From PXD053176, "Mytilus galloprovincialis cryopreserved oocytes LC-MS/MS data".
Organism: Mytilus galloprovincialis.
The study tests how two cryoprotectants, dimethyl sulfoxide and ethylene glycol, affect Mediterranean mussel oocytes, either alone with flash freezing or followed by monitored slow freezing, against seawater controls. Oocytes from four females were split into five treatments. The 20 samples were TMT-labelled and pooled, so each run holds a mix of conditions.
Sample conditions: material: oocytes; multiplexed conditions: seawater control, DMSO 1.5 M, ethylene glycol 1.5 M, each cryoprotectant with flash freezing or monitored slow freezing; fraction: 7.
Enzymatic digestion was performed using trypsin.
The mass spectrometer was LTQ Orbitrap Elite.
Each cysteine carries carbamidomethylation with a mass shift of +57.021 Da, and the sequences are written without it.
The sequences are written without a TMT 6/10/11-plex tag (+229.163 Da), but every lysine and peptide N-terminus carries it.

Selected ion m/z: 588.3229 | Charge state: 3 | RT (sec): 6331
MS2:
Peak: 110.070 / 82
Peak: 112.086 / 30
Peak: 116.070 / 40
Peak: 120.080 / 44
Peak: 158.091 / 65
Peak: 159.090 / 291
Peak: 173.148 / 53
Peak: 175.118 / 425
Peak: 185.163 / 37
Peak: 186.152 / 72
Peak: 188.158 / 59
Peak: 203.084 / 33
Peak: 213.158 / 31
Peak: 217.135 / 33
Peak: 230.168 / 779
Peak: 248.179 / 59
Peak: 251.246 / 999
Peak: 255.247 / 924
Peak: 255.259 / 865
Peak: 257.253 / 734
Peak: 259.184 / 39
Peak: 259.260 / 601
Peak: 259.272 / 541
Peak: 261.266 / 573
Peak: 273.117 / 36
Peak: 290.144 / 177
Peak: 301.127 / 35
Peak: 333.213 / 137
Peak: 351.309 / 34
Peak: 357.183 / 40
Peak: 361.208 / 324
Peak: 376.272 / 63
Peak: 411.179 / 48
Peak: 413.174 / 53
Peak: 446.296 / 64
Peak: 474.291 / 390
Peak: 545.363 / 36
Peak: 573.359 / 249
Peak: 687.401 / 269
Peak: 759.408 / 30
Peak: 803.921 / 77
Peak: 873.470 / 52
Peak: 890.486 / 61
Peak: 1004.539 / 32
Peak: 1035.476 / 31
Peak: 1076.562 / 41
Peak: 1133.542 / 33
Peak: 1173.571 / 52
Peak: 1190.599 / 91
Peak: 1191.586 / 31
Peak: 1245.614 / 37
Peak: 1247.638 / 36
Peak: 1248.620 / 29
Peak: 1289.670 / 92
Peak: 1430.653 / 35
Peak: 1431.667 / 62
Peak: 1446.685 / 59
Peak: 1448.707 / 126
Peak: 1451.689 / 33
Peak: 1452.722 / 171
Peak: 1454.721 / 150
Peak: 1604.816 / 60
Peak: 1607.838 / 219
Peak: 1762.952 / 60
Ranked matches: {"MLVNWNKEDR": "very high"}
PTMs: only the fixed ones
Formula: C72[13C]8H129N19[15N]2O21S
Calculated mass: 1761.9602 Da
Precursor mass error: -7.5 ppm
Bonds covered: 7 of 9
Source protein: VWFD domain-containing protein (MGAL_10B092382A, A0A8B6HNF8)
Location: 1904-1913
Neutral mass: 1761.947 Da
Peak assignments: 112.086 imm R-NH3, 158.091 y1-NH3, 159.090 imm W, 175.118 y1, 230.168 whole tag, 273.117 y2-NH3, 290.144 y2, 333.213 a1, 361.208 b1, 446.296 a2, 474.291 b2, 545.363 a3, 573.359 b3, 687.401 b4, 759.408 y4-NH3, 873.470 b5, 890.486 y5, 1076.562 y6, 1173.571 y7-NH3, 1190.599 y7, 1289.670 y8, 1762.952 prec